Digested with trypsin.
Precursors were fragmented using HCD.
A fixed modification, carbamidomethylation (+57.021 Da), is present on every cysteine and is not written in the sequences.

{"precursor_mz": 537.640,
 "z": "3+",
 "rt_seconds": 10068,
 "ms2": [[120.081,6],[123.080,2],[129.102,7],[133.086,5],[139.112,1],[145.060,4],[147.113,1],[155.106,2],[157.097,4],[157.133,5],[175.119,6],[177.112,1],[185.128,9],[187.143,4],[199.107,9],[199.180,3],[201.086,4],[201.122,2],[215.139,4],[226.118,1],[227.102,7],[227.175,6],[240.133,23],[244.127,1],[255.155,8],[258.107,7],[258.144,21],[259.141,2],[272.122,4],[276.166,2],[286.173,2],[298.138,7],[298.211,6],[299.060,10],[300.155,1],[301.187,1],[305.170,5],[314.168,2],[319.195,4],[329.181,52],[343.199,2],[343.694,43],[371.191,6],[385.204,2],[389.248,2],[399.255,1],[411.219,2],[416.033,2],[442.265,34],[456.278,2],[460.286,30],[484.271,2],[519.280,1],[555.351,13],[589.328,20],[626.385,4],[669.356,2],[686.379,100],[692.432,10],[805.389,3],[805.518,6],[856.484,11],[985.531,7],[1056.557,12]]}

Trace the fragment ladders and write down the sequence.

The precursor appears at m/z 537.640 with charge 3+; its neutral mass is 1609.898 Da.

y series, C-terminal residue first, counted from water plus a proton (19.018):
y1 175.119: +156.101 = R
y2 276.166: +101.047 = T
y3 389.248: +113.082 = L/I
y4 460.286: +71.038 = A
y5 589.328: +129.042 = E
y6 686.379: +97.051 = P
y8 856.484: +170.105 = a gap that may be A + V, or G + L/I (this step gives no order)
y9 985.531: +129.047 = E
y10 1056.557: +71.026 = A
Step from the last y ion to MH+: 554.35 = a gap, left open

b-ion series, N-terminus onward, starting at 1.007 (a proton):
b 145.060: +144.053 = a gap that may be G + S (this step gives no order)
b 258.144: +113.084 = L/I
b 329.181: +71.037 = A
b 442.265: +113.084 = L/I
b 555.351: +113.086 = L/I
b 626.385: +71.034 = A

From these steps alone: {144.053}LALLAE{170.105}PEALTR. L is written for L/I.

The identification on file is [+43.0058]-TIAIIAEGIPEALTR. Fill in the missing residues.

Gap 144.053 -> [+43.0058]-T (144.053)
Gap 170.105 -> GI (170.106)
The whole peptide comes to 1609.904 Da, against 1609.898 measured.

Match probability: 99%
Ions assigned:
mz,ion
686.379,y6+
329.181,b3+
343.694,y6++
442.265,b4+
460.286,y4+
240.133,b2-H2O+
258.144,b2+
589.328,y5+
555.351,b5+
1056.557,y10+
856.484,y8+
185.128,internal IA
199.107,internal PE-CO
258.107,internal AEG
227.102,internal PE
985.531,y9+
298.138,internal PEA
175.119,y1+
371.191,internal IAEG
298.211,internal IAI
227.175,internal II
157.133,internal IA-CO
187.143,internal LT-CO
626.385,b6+
145.060,b1+
215.139,internal LT
201.086,internal AE
199.180,internal II-CO
669.356,y6-NH3+
389.248,y3+
286.173,internal ALT
314.168,internal IAE
259.141,y2-NH3+
411.219,internal IPEA
276.166,y2+
301.187,a3+
300.155,internal EGI